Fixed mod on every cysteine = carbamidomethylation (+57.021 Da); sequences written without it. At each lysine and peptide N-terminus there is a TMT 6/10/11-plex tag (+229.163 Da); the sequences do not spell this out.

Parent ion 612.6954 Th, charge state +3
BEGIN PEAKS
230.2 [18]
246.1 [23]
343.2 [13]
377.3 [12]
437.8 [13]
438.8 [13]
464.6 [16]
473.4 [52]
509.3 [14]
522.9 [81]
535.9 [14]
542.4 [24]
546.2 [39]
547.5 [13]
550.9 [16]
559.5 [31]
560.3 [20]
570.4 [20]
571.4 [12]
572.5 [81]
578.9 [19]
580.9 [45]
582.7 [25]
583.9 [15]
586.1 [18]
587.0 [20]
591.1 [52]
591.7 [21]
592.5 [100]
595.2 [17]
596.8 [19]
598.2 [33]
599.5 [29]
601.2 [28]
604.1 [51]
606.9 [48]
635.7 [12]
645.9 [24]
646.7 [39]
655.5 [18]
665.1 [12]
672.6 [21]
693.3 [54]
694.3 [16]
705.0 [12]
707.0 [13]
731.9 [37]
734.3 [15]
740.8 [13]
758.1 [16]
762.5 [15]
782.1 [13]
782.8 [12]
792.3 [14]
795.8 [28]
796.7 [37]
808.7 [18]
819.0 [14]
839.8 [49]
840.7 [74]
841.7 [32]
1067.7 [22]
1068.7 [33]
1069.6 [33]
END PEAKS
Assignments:
* 246.1 = y2
* 546.2 = y6
* 693.3 = y7
* 792.3 = y8
* 473.4 = b5(2+)
* 522.9 = b6(2+)
* 572.5 = b7(2+)
* 645.9 = b8(2+)
* 559.5 = a1
* 672.6 = a2
* 606.9 = p-H2O(3+)
* 694.3 = y7 13C
Assignment: KLSSAVVFGGGEAR, very high, 99%
Mods: only the fixed ones | Calculated monoisotopic mass: 1835.0671 Da | Precursor error: -1.5 ppm | Matched intensity: 28% | Cleavages seen: 5 of 13 | Species: Homo sapiens | Precursor neutral mass: 1835.064 Da | Residues the ladder does not order: K1-A5, G9-E12, A13-R14

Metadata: The specimen is from Homo sapiens. The proteins had been digested by trypsin. Setup: Orbitrap Fusion, CID. Fragment tolerance: 0.5 m/z.